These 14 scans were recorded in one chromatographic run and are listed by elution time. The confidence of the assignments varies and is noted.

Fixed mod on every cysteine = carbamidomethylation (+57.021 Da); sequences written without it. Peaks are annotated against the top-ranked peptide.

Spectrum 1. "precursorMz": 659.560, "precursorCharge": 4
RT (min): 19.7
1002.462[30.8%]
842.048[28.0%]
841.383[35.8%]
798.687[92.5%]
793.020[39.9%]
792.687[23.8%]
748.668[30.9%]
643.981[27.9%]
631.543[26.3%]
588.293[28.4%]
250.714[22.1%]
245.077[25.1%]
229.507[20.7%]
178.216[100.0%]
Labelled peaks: nothing assigned
Likeliest peptide: unassigned

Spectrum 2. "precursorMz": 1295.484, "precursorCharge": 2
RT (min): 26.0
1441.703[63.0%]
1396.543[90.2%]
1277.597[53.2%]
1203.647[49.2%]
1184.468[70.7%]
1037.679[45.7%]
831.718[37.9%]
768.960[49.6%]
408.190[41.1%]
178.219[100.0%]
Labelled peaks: y3+ +CTK at 408.190; y11+ at 1184.468; y13+ +PD at 1396.543
Likeliest peptide: WKCDGEEECPDGSDESEATCTK
Match confidence: about even

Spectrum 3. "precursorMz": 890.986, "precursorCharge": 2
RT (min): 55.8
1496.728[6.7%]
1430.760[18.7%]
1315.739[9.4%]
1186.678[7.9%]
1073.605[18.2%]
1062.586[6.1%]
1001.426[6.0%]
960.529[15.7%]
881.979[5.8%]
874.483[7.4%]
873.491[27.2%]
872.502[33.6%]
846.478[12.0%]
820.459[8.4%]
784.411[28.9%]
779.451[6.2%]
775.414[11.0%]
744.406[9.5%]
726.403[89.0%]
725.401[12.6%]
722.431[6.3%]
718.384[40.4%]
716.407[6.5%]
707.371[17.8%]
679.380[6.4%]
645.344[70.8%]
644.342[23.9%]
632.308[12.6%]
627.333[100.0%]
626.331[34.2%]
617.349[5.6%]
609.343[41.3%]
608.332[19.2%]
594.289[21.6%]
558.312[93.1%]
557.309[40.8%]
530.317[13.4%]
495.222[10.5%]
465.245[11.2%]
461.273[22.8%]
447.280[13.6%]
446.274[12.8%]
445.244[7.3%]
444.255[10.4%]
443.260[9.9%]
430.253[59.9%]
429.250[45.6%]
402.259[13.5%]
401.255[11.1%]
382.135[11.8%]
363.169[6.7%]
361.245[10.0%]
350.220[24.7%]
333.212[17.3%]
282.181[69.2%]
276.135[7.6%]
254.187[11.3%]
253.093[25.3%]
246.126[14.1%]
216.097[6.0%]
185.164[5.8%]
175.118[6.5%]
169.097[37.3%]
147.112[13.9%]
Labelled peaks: nothing assigned
Likeliest peptide: not identified

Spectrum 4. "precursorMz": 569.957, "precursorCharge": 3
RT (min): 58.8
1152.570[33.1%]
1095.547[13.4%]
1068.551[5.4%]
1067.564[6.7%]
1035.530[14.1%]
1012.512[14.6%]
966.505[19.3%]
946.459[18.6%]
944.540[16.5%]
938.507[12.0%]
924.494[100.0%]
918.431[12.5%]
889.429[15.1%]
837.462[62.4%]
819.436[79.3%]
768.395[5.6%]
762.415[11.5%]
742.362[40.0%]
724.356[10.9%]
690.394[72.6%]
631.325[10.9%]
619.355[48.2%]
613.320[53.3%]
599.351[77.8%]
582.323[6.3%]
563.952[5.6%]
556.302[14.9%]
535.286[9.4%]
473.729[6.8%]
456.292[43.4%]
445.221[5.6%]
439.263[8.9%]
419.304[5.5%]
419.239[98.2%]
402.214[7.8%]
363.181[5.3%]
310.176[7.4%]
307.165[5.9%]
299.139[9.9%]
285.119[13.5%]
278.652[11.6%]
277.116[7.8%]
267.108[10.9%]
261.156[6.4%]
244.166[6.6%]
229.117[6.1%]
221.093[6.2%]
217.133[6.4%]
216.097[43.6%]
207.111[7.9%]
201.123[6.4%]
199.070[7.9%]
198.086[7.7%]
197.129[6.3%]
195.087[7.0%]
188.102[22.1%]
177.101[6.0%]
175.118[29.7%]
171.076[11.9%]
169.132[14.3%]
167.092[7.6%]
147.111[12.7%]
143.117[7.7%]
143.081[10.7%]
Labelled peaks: y1+ +R at 175.118; y3+ +PF at 419.239; y4+ +H at 556.302; y4++ at 278.652; y5+ +G at 613.320; y5++ at 307.165; y6+ +E at 742.362; y7+ +F at 889.429; y7++ at 445.221; y8+ +G at 946.459; y8++ at 473.729; b5+ at 599.351; b6+ +Y at 762.415; b7+ +G at 819.436; b8+ +F at 966.505; b9+ +E at 1095.547; b10+ +G at 1152.570; y3-NH3+ at 402.214; y6-H2O+ at 724.356; b5-NH3+ at 582.323; a8+ at 938.507; precursor-H2O+++ at 563.952; internal GH-CO at 167.092; internal GH at 195.087; internal YG at 221.093; internal FE at 277.116
Likeliest peptide: RILTDYGFEGHPFR
Match confidence: almost certain
Modified residues: none | Formula: C79H114N22O21 | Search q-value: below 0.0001 | Species: Homo sapiens

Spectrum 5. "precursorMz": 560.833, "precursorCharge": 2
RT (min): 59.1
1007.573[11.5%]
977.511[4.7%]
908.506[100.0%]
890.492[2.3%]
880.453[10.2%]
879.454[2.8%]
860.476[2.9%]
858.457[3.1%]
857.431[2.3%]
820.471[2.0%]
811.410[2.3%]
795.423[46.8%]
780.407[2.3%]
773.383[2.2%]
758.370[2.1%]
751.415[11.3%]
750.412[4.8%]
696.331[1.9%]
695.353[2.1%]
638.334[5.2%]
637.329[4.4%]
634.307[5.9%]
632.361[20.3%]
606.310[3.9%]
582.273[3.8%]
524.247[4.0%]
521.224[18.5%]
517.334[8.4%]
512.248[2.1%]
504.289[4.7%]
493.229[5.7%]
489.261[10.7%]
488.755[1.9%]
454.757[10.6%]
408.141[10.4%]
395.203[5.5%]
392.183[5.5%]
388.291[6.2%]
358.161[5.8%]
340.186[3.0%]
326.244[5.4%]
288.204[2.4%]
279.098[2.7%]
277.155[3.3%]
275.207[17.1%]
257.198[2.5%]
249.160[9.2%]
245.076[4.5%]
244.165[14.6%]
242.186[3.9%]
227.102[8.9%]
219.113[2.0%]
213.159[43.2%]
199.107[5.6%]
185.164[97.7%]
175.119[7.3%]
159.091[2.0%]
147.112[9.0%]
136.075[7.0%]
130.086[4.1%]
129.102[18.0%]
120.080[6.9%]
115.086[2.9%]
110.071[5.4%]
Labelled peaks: nothing assigned
Likeliest peptide: unidentified
Several fragments fit a peptide of similar m/z: AAPELLEYGR (2+, m/z 559.79): y1+ at 175.119; y3+ at 395.203; y4+ at 524.247; y5+ at 637.329; y6+ at 750.412; y7+ at 879.454

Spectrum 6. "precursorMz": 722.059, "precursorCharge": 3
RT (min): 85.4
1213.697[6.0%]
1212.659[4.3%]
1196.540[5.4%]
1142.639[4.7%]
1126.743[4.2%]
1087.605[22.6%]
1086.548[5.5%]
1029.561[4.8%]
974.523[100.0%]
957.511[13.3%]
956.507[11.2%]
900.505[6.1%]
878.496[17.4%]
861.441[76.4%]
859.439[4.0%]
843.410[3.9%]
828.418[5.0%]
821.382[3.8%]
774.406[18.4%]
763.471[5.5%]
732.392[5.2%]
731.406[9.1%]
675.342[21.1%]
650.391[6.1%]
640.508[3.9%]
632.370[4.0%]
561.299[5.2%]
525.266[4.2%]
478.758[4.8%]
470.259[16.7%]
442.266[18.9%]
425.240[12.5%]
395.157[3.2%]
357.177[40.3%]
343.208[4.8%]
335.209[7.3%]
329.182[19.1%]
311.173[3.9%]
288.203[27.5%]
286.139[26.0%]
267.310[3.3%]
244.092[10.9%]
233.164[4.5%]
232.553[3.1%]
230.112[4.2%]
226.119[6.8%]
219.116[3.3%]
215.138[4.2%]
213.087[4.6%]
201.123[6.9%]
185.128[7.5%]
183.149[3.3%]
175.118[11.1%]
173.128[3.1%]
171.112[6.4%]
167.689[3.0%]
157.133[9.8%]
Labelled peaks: nothing assigned
Likeliest peptide: not identified
Several fragments fit a peptide of similar m/z: LGDAILSVNGTDLR (2+, m/z 722.39): b2+ at 171.112; y1+ at 175.118; b3+ at 286.139; y2+ at 288.203; b4+ at 357.177; b5+ at 470.259; y5+ at 561.299; y6+ at 675.342; y7+ at 774.406; y8+ at 861.441; y9+ at 974.523; y10+ at 1087.605

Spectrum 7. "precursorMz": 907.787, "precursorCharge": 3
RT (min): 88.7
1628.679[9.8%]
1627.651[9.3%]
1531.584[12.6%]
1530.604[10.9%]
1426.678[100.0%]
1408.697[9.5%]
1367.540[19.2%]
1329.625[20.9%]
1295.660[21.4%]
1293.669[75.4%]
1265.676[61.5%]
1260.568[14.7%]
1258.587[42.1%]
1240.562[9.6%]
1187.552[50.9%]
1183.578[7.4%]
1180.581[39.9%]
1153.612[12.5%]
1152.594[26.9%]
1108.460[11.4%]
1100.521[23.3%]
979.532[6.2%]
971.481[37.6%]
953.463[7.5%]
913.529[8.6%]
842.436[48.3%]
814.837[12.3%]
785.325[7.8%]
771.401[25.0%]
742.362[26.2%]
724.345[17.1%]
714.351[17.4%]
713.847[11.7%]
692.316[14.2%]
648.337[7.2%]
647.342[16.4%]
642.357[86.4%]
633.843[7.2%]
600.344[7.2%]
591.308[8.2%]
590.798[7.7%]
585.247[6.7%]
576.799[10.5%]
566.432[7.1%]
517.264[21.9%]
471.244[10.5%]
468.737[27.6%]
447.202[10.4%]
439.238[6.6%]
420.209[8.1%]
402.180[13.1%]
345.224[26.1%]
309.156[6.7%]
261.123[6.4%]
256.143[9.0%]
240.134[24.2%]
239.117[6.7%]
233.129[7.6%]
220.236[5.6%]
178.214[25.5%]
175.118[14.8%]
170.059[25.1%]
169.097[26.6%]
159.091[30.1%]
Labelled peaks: nothing assigned
Likeliest peptide: no reliable match
Several fragments fit a peptide of similar m/z: WQRPSSPPPFLPAASEEAEPAEGLR (3+, m/z 907.12): y1+ at 175.118; y3+ at 345.224; b3+ at 471.244; y6+ at 642.357; b6+ at 742.362; y7+ at 771.401; y8+ at 842.436; y9+ at 971.481; y10+ at 1100.521; y11+ at 1187.552; y12+ at 1258.587; b11+ at 1293.669; y13+ at 1329.625; y14+ at 1426.678

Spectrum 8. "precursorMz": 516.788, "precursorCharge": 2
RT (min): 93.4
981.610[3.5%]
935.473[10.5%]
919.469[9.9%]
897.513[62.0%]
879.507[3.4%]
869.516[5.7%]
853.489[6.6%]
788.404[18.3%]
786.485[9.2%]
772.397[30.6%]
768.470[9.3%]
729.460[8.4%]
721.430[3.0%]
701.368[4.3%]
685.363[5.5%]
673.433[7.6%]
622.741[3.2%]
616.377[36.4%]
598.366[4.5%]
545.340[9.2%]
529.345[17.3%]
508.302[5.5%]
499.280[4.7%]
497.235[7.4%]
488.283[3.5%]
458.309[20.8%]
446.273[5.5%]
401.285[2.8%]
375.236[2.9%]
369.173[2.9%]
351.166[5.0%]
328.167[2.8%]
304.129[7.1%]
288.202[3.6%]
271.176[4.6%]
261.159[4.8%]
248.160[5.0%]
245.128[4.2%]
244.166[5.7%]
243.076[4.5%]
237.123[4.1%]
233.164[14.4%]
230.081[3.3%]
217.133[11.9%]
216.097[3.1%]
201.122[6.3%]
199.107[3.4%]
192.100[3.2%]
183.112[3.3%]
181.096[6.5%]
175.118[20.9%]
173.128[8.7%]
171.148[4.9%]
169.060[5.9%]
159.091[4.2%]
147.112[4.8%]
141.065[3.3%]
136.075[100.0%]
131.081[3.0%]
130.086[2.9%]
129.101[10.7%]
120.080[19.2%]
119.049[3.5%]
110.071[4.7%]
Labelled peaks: y1+ +K at 147.112; y2+ +T at 248.160; y6+ at 721.430; y1-H2O+ at 129.101; y1-NH3+ at 130.086; a2+ at 183.112; imm. F at 120.080
Likeliest peptide: [Gln->pyro-Glu]-QVTNVFITK
Match confidence: about even
Close rivals: LSSDTALLGR, less likely

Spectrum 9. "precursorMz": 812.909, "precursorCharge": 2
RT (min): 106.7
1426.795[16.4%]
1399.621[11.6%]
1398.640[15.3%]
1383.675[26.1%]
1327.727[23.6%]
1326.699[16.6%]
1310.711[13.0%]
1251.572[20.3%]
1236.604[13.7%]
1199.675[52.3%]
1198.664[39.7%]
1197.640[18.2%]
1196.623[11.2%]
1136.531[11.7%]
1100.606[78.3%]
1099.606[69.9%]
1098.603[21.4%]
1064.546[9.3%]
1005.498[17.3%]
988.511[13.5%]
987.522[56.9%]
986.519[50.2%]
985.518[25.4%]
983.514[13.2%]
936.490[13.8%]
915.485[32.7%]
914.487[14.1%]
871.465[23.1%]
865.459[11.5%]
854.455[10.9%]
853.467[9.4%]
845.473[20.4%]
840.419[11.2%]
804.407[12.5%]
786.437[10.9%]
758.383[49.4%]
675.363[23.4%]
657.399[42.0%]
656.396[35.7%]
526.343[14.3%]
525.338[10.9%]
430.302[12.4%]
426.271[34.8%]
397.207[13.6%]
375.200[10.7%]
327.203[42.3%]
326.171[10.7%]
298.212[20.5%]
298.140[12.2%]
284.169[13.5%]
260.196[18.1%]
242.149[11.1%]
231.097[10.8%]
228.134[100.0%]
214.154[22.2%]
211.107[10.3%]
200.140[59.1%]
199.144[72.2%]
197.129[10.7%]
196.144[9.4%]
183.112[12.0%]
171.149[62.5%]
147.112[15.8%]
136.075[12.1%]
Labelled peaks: y7+ at 865.459; y8+ +A at 936.490; y9+ +Q at 1064.546; y11+ +GD at 1236.604; y12+ +F at 1383.675; b2+ +QI at 242.149; a2+ at 214.154; precursor-NH3++ at 804.407
Likeliest peptide: QIFGDQALMRPTTF
Match confidence: highly likely
Modified residues: none | Formula: C73H113N19O21S | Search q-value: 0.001 | Species: Homo sapiens

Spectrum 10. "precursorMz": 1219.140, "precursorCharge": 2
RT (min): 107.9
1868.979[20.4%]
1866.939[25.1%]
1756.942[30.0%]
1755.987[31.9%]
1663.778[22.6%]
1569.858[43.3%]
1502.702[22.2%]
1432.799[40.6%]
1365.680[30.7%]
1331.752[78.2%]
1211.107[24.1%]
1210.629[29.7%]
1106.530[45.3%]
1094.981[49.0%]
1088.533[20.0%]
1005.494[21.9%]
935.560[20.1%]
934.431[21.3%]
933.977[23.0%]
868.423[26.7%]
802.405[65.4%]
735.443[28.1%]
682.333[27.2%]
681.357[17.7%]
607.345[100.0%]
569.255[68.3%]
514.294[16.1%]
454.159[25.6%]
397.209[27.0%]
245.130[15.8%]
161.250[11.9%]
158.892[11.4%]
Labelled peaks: y3+ +YSK at 397.209; y5+ +PL at 607.345; y6+ +K at 735.443; y8+ +SI at 935.560; y12+ at 1331.752; y13+ +T at 1432.799; y14+ +H at 1569.858; b5+ at 569.255; b6+ +I at 682.333; b7+ +W at 868.423; b8+ +H at 1005.494; b9+ +T at 1106.530; b13+ at 1502.702; b9-H2O+ at 1088.533; precursor-NH3++ at 1210.629
Likeliest peptide: NPEDLIWHTPEGISIKPLYSK
Match confidence: highly likely
Modified residues: none | Formula: C113H173N27O33 | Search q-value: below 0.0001 | Species: Homo sapiens

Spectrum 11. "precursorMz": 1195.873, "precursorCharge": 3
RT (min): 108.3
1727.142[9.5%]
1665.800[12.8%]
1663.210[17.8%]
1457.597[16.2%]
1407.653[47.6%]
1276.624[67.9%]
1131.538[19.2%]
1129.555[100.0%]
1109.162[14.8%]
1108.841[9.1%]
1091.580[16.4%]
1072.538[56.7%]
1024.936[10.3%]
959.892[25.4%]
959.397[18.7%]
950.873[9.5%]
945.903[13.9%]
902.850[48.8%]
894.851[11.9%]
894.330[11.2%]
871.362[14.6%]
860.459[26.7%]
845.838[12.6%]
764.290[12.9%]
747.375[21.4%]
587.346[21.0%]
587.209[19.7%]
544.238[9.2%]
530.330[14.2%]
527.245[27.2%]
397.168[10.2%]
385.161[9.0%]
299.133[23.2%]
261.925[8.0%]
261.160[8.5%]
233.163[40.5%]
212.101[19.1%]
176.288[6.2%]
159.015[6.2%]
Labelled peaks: nothing assigned
Likeliest peptide: no peptide assigned

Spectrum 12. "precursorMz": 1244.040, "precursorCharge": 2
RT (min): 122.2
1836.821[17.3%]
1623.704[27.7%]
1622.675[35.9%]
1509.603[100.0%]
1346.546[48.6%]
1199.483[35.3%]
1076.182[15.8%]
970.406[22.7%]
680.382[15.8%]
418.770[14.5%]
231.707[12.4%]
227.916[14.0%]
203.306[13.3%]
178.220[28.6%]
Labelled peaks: y8+ at 970.406; y11+ +GGD at 1199.483; y12+ +F at 1346.546; y13+ +Y at 1509.603; y14+ +I at 1622.675; y16+ +TL at 1836.821
Likeliest peptide: YSDGDLTLIYFGGDECSSGFQR
Match confidence: highly likely
Modified residues: only the fixed ones | Formula: C108H155N27O39S | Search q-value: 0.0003 | Species: Homo sapiens

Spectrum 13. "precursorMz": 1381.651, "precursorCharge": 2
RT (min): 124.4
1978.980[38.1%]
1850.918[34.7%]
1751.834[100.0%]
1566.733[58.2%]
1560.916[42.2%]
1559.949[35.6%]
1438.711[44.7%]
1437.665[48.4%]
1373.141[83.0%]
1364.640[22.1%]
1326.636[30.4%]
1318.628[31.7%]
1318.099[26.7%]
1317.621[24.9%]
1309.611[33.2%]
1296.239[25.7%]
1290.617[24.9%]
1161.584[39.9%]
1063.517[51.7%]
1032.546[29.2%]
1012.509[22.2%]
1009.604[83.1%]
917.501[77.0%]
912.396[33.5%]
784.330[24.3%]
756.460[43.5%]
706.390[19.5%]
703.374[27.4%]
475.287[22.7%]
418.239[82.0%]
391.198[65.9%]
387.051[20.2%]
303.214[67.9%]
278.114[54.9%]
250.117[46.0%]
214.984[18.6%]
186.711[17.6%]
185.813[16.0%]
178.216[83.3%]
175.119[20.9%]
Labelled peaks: y2+ +RK at 303.214; y3+ +D at 418.239; y6+ +GID at 703.374; y8+ +LT at 917.501; y9+ +D at 1032.546; y10+ +E at 1161.584; y11+ +E at 1290.617; y12+ +F at 1437.665; y13+ +E at 1566.733; y15+ +GK at 1751.834; y16+ +V at 1850.918; y17+ +Q at 1978.980; y18++ +F at 1063.517; b2+ +NY at 278.114; b3+ +I at 391.198; b6+ +MDF at 784.330; b7+ +Q at 912.396; a2+ at 250.117; precursor-NH3++ at 1373.141
Likeliest peptide: NYIMDFQVGKEFEEDLTGIDDRK
Match confidence: almost certain
Modified residues: none | Formula: C121H184N30O42S | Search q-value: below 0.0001 | Species: Homo sapiens

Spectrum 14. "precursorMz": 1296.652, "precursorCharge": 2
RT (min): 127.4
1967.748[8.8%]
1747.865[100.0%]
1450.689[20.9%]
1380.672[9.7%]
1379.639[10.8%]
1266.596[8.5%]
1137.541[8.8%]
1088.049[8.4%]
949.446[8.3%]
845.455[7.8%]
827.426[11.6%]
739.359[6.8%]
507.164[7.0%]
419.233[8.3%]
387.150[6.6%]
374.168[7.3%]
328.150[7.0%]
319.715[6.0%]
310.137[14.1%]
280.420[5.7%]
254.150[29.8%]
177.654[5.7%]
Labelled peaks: y9+ at 949.446; y11+ +TS at 1137.541; y12+ +E at 1266.596; y13+ +L at 1379.639; y14+ +A at 1450.689; y17+ +PSL at 1747.865; b4+ at 419.233; b8+ at 845.455; b3-H2O+ at 254.150; b8-H2O+ at 827.426; internal PET-H2O at 310.137; internal PET at 328.150; internal FPE at 374.168
Likeliest peptide: ATVFPETVPSLALETSGTTSELEGR
Match confidence: highly likely
Modified residues: none | Formula: C112H182N28O42 | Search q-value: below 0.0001 | Species: Homo sapiens

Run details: Sample species: Homo sapiens. The sample: material: retinal pigment epithelium, organelle-enriched fraction; clinical group: no AMD (Minnesota Grading System stage 1). Peptides were generated by digestion with trypsin. Mass spectrometer: Orbitrap Fusion Lumos.